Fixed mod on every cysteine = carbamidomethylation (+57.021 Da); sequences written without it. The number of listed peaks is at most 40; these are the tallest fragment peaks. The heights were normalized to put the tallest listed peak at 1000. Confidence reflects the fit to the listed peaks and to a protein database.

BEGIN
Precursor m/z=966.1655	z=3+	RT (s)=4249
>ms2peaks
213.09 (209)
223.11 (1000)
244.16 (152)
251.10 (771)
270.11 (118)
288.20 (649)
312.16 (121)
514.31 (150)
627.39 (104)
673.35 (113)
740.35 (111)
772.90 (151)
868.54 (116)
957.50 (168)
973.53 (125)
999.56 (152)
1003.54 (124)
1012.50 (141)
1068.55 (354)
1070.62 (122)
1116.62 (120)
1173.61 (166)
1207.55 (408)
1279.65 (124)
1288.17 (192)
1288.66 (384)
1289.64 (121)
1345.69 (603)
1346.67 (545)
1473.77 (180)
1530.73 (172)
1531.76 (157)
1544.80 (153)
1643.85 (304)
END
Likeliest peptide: SYAPDVKLEHILADNCAMQLIRNPK
Certainty: 0.90
Elemental formula: C126H206N36O38S2
Calculated mass: 2895.4735 Da
Error: +0.4 ppm
Share of listed intensity explained: 52%
Cleavages seen: 11 of 24
Precursor neutral mass: 2895.475 Da
Peak identities: 244.16 (y2), 514.31 (y4), 627.39 (y5), 868.54 (y7), 999.56 (y8), 1070.62 (y9), 1530.73 (y13), 1643.85 (y14), 1068.55 (y18²⁺), 1288.17 (y22²⁺), 251.10 (b2), 1173.61 (y20-NH3²⁺), 1279.65 (y22-NH3²⁺), 223.11 (a2), 213.09 (int(PD)), 1288.66 (y22²⁺ isotope)

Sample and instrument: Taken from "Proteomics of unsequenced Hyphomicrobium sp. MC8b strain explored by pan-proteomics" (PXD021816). The sample analysed here came from Hyphomicrobium sp. MC8b. Sample conditions: strain: MC8b; material: cells; medium: mineral minimal medium; time: exponential phase; genome: PRJEB40967. Peptides were generated by digestion with trypsin. MS instrument: Q Exactive HF.